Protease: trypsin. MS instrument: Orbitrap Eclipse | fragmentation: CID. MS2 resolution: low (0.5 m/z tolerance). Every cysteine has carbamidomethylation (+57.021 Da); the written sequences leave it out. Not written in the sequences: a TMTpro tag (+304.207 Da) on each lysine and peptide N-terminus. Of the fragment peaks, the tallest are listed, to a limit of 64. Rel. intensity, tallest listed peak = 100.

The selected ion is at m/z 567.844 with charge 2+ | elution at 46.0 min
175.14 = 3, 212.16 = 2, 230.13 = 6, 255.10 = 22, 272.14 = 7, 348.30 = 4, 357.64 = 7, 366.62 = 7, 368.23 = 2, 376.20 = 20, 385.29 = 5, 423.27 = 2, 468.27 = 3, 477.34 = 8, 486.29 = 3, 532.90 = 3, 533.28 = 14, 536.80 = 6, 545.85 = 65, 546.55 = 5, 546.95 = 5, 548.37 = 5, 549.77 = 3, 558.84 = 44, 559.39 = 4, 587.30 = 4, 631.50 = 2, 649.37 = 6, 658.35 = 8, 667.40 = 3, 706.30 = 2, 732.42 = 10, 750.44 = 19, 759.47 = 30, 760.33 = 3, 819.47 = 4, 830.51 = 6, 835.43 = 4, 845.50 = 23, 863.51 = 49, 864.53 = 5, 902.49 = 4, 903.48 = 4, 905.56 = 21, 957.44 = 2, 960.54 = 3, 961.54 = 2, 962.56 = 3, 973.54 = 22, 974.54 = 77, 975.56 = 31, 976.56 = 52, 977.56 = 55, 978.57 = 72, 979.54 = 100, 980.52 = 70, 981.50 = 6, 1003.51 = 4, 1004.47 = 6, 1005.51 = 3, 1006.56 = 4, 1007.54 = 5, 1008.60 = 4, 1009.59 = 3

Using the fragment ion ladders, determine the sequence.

The precursor is at m/z 567.844, its charge is 2+, and its neutral mass is 1133.673 Da.

The y ions, taken from the C-terminus, build up from water plus a proton (19.018):
y1 175.14: +156.12 = R
y2 272.14: +97.00 = P
y3 385.29: +113.15 = L/I
y4 486.29: +101.00 = T
y5 587.30: +101.01 = T
y6 658.35: +71.05 = A
y7 759.47: +101.12 = T
Subtracting the last y ion from MH+: 375.21 = A with the terminal +304.21

Take a proton (1.007) as the start and read the b series from the N-terminus:
b1 376.20: +375.19 = A with the terminal +304.21
b2 477.34: +101.14 = T
b3 548.37: +71.03 = A
b4 649.37: +101.00 = T
b5 750.44: +101.07 = T
b6 863.51: +113.07 = L/I
b7 960.54: +97.03 = P
From the final b ion to the whole peptide (MH+ minus water): 156.13 = R

Match: ATATTLPR, calculated mass 1133.673 Da. The mass differences alone cannot distinguish L from I.

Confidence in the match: near certain
Annotation:
* 175.14 = y1
* 272.14 = y2
* 385.29 = y3
* 486.29 = y4
* 587.30 = y5
* 658.35 = y6
* 759.47 = y7
* 376.20 = b1
* 477.34 = b2
* 548.37 = b3
* 649.37 = b4
* 750.44 = b5
* 863.51 = b6
* 960.54 = b7
* 255.10 = y2-NH3
* 368.23 = y3-NH3
* 468.27 = y4-H2O
* 732.42 = b5-H2O
* 845.50 = b6-H2O
* 348.30 = a1
* 558.84 = precursor-H2O 2+
* 760.33 = y7 iso1
* 864.53 = b6 iso1
* 961.54 = b7 iso1